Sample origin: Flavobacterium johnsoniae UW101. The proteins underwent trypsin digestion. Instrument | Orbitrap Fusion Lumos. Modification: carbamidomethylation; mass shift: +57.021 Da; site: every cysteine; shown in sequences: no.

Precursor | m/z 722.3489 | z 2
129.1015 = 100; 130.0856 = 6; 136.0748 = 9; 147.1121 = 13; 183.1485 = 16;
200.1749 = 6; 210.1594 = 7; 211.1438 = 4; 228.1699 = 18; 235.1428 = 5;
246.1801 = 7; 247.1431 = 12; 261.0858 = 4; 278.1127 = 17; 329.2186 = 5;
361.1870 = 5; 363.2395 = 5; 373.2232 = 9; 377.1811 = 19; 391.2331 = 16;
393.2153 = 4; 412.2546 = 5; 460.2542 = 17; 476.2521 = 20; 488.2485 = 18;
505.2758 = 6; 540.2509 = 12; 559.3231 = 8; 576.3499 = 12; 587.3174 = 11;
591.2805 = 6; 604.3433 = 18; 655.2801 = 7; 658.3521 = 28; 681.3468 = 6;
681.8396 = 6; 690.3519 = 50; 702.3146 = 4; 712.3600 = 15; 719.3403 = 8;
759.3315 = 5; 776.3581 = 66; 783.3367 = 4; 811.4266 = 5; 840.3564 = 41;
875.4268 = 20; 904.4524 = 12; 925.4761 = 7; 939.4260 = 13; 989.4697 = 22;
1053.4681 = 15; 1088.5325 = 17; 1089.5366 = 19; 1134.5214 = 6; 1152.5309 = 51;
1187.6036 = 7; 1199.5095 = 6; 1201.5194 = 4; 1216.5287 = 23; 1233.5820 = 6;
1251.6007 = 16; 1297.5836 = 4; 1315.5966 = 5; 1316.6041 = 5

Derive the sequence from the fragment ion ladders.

The precursor ion (m/z 722.3489, charge 2+) has a neutral mass of 1442.683 Da.

y series | from C-terminus | start H2O + H+ (19.018):
y1 147.1121: +128.0943 = K
y2 246.1801: +99.0680 = V
y3 393.2153: +147.0352 = M(+15.99)
y4 540.2509: +147.0356 = M(+15.99)
y5 655.2801: +115.0292 = D
y6 783.3367: +128.0566 = Q
y7 840.3564: +57.0197 = G
y8 939.4260: +99.0696 = V
y9 1053.4681: +114.0421 = N
y10 1216.5287: +163.0606 = Y
y11 1315.5966: +99.0679 = V
The last y ion falls 128.09 short of MH+, which corresponds to K

b ladder as read from the N-terminus, with a proton (1.007) as the base:
b2 228.1699: +227.1626 = a mass that would fit K + V
b3 391.2331: +163.0632 = Y
b4 505.2758: +114.0427 = N
b5 604.3433: +99.0675 = V
b ion 904.4524: +300.1091 = a mass that would fit H + Y, or N + W
b ion 1297.5836: +393.1312 = an unread stretch
Remaining mass between the last b ion and MH+ - H2O: 128.10 = K

matched_peptide = KVYNVGQDM(ox)M(ox)VK; calculated_mass = 1442.690 Da.

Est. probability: 99%
Peak labels:
147.1121  y1
246.1801  y2
393.2153  y3
540.2509  y4
655.2801  y5
783.3367  y6
840.3564  y7
939.4260  y8
1053.4681  y9
1216.5287  y10
1315.5966  y11
228.1699  b2
391.2331  b3
505.2758  b4
604.3433  b5
904.4524  b8
1297.5836  b11
129.1015  y1-H2O
130.0856  y1-NH3
329.2186  y3-CH4SO
476.2521  y4-CH4SO
591.2805  y5-CH4SO
719.3403  y6-CH4SO
776.3581  y7-CH4SO
875.4268  y8-CH4SO
989.4697  y9-CH4SO
1152.5309  y10-CH4SO
1199.5095  y10-NH3
1251.6007  y11-CH4SO
210.1594  b2-H2O
211.1438  b2-NH3
373.2232  b3-H2O
488.2485  b4-NH3
587.3174  b5-NH3
1134.5214  b10-CH4SO
1233.5820  b11-CH4SO
200.1749  a2
363.2395  a3
576.3499  a5
690.3519  p-CH4SO²⁺
377.1811  int(VYN)
136.0748  immonium Y
1316.6041  y11 iso1